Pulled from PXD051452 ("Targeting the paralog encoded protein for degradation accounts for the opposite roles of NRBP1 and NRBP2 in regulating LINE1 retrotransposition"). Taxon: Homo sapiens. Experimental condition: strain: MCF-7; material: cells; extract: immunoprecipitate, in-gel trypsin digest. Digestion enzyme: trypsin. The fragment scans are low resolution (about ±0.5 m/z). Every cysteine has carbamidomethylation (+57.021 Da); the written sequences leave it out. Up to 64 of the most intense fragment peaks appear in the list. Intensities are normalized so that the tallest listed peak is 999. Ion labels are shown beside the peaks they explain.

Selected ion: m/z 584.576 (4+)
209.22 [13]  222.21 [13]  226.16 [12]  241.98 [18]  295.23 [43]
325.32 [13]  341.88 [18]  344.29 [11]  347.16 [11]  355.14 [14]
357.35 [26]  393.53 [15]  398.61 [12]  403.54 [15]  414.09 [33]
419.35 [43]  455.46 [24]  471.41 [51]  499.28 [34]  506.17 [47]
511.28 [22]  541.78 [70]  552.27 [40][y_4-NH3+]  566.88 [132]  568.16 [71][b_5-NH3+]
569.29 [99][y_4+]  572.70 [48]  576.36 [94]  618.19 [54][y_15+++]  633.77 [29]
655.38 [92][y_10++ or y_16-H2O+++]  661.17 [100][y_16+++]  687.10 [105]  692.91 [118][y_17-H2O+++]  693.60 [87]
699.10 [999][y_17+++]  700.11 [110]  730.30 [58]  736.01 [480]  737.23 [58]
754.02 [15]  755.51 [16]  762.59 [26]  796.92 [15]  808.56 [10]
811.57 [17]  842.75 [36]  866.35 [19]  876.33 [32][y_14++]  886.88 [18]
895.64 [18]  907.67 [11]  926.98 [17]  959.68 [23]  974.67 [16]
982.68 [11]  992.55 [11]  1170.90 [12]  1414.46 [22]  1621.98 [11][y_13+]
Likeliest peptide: LQLETEIEALKE(+14.02)ELLFM(+15.99)KK (very weak, 30%); or LQLETEIEALKEE(+14.02)LLFM(+15.99)KK (very weak, 30%); or LQLETEIE(+14.02)ALKEELLFM(+15.99)KK (very weak, 20%)
The fragments leave the site open.
Neutral mass: 2334.275 Da